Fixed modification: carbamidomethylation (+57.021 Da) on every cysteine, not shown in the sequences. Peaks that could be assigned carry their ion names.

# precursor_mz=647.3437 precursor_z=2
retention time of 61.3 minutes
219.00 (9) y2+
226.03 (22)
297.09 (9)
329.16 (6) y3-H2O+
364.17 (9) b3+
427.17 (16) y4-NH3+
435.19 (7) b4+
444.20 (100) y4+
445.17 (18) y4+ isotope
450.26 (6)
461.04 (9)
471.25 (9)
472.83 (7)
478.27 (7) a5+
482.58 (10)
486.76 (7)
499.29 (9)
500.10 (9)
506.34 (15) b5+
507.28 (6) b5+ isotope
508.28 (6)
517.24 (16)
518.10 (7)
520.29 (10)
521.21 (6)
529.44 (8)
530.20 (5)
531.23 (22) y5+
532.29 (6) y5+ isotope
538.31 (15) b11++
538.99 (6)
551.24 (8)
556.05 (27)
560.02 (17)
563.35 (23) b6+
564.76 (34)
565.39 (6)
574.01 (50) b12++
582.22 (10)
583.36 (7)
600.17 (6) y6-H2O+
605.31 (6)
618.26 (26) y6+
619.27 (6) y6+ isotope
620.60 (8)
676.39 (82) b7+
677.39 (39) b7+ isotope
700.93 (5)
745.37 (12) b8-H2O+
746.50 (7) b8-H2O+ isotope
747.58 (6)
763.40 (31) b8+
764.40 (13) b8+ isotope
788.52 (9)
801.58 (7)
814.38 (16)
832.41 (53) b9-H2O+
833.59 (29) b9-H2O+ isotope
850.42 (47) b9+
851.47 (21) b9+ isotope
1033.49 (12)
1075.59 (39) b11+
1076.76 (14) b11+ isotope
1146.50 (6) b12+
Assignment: ILHAAGISSPQAE
P(correct): 0.99
Modified residues: none
Molecular formula: C56H92N16O19
Intensity explained: 69%
Cleavages seen: 9 of 12
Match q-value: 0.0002
Protein's organism: Schizosaccharomyces pombe
Observed mass: 1292.673 Da

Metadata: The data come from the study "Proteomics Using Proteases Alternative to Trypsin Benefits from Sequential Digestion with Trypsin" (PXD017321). Sample from Schizosaccharomyces pombe OY26. Conditions of this sample: strain: oy26; material: whole cell lysate; extract: in-gel digest with GluC. Peptides were produced with Glu-C as the protease. For these measurements the instrument was LTQ Orbitrap Elite and fragmentation was done by CID. Expect fragment mass errors of up to 0.5 m/z.